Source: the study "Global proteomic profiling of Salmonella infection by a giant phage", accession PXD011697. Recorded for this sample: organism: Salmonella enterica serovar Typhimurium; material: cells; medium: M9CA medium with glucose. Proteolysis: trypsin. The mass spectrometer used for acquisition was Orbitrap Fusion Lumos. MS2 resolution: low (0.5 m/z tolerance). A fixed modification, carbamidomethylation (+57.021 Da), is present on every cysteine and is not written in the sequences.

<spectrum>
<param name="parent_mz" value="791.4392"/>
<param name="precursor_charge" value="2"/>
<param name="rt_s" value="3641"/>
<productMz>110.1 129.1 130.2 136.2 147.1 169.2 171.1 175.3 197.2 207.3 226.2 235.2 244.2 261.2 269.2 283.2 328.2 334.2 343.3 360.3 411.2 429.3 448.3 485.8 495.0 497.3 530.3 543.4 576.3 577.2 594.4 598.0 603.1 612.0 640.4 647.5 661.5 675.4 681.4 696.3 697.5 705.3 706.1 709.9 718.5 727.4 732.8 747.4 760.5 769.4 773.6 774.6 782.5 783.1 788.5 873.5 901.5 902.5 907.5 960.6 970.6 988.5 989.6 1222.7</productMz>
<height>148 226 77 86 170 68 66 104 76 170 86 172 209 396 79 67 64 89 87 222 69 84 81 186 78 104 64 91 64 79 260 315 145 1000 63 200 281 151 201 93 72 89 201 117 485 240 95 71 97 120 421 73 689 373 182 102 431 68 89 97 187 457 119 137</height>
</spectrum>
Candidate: not identified
Observed mass: 1580.864 Da